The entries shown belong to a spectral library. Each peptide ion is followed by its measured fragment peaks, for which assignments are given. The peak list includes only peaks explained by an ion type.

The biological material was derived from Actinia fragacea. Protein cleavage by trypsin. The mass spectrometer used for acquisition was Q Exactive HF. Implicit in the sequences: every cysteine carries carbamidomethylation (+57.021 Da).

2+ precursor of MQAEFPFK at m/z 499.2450
MZ:101.071 | ab:4 | assignment:Q immonium
MZ:102.055 | ab:3 | assignment:E immonium
MZ:104.053 | ab:100 | assignment:M immonium
MZ:120.080 | ab:19 | assignment:F immonium
MZ:129.102 | ab:10 | assignment:y1-H2O
MZ:130.086 | ab:7 | assignment:y1-NH3
MZ:147.112 | ab:16 | assignment:y1
MZ:173.091 | ab:2 | assignment:internal AE-CO
MZ:183.076 | ab:3 | assignment:internal AE-H2O
MZ:200.102 | ab:2 | assignment:internal QA
MZ:201.086 | ab:6 | assignment:internal AE
MZ:217.133 | ab:14 | assignment:internal FP-CO
MZ:232.110 | ab:5 | assignment:a2
MZ:243.079 | ab:14 | assignment:b2-NH3
MZ:245.127 | ab:16 | assignment:internal FP
MZ:260.105 | ab:21 | assignment:b2
MZ:276.169 | ab:2 | assignment:y2-H2O
MZ:277.117 | ab:2 | assignment:internal EF
MZ:294.180 | ab:13 | assignment:y2
MZ:311.133 | ab:2 | assignment:internal QAE-H2O
MZ:329.144 | ab:4 | assignment:internal QAE
MZ:331.142 | ab:4 | assignment:b3
MZ:348.153 | ab:4 | assignment:internal AEF
MZ:373.221 | ab:6 | assignment:y3-H2O
MZ:391.232 | ab:84 | assignment:y3
MZ:392.196 | ab:2 | assignment:internal FPF
MZ:424.716 | ab:12 | assignment:y7-H2O++
MZ:445.206 | ab:2 | assignment:internal AEFP
MZ:520.289 | ab:3 | assignment:y4-H2O
MZ:538.299 | ab:30 | assignment:y4
MZ:649.330 | ab:4 | assignment:y5-H2O
MZ:667.342 | ab:7 | assignment:y5
MZ:738.378 | ab:43 | assignment:y6
MZ:848.427 | ab:4 | assignment:y7-H2O
MZ:849.410 | ab:23 | assignment:y7-NH3
MZ:866.435 | ab:10 | assignment:y7
Reliability: secure

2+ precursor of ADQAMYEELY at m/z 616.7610
MZ:101.071 | ab:17 | assignment:Q immonium
MZ:102.055 | ab:13 | assignment:E immonium
MZ:104.053 | ab:36 | assignment:M immonium
MZ:136.075 | ab:87 | assignment:Y immonium
MZ:159.076 | ab:4 | assignment:a2
MZ:182.081 | ab:100 | assignment:y1
MZ:187.071 | ab:7 | assignment:b2
MZ:295.164 | ab:28 | assignment:y2
MZ:315.129 | ab:31 | assignment:b3
MZ:331.142 | ab:5 | assignment:internal QAM
MZ:354.164 | ab:6 | assignment:internal EEL-H2O
MZ:358.170 | ab:4 | assignment:a4
MZ:372.174 | ab:5 | assignment:internal EEL
MZ:386.165 | ab:29 | assignment:b4
MZ:422.154 | ab:22 | assignment:internal YEE
MZ:424.150 | ab:5 | assignment:internal MYE
MZ:499.193 | ab:5 | assignment:b5-H2O
MZ:517.204 | ab:12 | assignment:b5
MZ:535.237 | ab:7 | assignment:y4-H2O
MZ:680.265 | ab:6 | assignment:b6
MZ:809.306 | ab:6 | assignment:b7
Reliability: secure

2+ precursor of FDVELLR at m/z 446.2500
MZ:102.055 | ab:1 | assignment:E immonium
MZ:112.087 | ab:1 | assignment:R-NH3 immonium
MZ:120.081 | ab:100 | assignment:F immonium
MZ:158.092 | ab:2 | assignment:y1-NH3
MZ:175.118 | ab:16 | assignment:y1
MZ:187.107 | ab:3 | assignment:internal DV-CO
MZ:199.180 | ab:1 | assignment:internal LL-CO
MZ:201.122 | ab:3 | assignment:internal VE-CO
MZ:215.102 | ab:1 | assignment:internal DV
MZ:215.138 | ab:1 | assignment:internal EL-CO
MZ:227.174 | ab:1 | assignment:internal LL
MZ:229.117 | ab:4 | assignment:internal VE
MZ:235.107 | ab:22 | assignment:a2
MZ:243.134 | ab:1 | assignment:internal EL
MZ:263.101 | ab:24 | assignment:b2
MZ:271.175 | ab:5 | assignment:y2-NH3
MZ:288.202 | ab:4 | assignment:y2
MZ:342.202 | ab:2 | assignment:internal VEL
MZ:344.144 | ab:4 | assignment:internal DVE
MZ:362.169 | ab:1 | assignment:b3
MZ:384.259 | ab:2 | assignment:y3-NH3
MZ:401.285 | ab:20 | assignment:y3
MZ:512.317 | ab:4 | assignment:y4-H2O
MZ:530.327 | ab:32 | assignment:y4
MZ:629.395 | ab:48 | assignment:y5
MZ:726.411 | ab:2 | assignment:y6-H2O
MZ:744.421 | ab:40 | assignment:y6
Reliability: secure